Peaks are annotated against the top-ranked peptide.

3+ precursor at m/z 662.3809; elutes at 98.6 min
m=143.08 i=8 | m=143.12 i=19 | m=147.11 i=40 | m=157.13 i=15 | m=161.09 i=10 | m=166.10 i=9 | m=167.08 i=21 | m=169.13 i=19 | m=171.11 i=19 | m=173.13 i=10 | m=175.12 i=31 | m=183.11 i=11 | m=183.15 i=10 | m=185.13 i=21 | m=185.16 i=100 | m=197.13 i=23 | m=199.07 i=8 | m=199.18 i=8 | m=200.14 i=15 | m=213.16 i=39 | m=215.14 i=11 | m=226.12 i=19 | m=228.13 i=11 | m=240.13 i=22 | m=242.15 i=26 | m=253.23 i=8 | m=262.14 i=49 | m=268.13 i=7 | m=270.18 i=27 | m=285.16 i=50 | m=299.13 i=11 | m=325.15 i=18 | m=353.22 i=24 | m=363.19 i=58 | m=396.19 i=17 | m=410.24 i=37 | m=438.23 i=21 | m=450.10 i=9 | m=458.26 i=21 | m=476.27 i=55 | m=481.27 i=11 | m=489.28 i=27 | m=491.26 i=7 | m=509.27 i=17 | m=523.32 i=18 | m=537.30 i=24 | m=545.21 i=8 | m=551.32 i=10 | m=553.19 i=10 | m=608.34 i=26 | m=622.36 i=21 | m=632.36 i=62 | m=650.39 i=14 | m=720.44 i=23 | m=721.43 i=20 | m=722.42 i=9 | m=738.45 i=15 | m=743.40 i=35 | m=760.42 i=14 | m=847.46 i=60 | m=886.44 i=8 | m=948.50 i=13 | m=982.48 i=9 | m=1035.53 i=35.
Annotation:
ion	m/z
y1 +K	147.11
y2 +D	262.14
y3 +T	363.19
y4 +L	476.27
y6 +GV	632.36
y7 +Q	760.42
y8 +S	847.46
y9 +T	948.50
y10 +S	1035.53
b2 +VL	213.16
b8	738.45
y4-H2O	458.26
y7-NH3	743.40
y10-H2O^2+	509.27
b6-NH3	537.30
b7-NH3	650.39
b8-H2O	720.44
b8-NH3	721.43
a2	185.16
internal GL-CO	143.12
internal IA-CO	157.13
internal GL	171.11
internal IA	185.13
internal LT-H2O	197.13
internal LN-CO	200.14
internal LT	215.14
internal LN	228.13
internal GIA	242.15
internal GVL	270.18
internal LNG	285.16
Ranking:
#1 VLNGLGIAIVSTSQGVLTDK	leaning
#2 VLNGLGIALVSTSQGVITDK	doubtful
Mass alone cannot separate the I and L versions.
Precursor neutral mass: 1984.121 Da

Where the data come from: Sample origin: Priestia megaterium NBRC 15308 = ATCC 14581. Proteomic analysis of Priestia megaterium cells on a Q Exactive mass spectrometer. Recorded for this sample: strain: NBRC 15308 (ATCC 14581). Protease for the digest: trypsin. Mass spectrometer used: Q Exactive.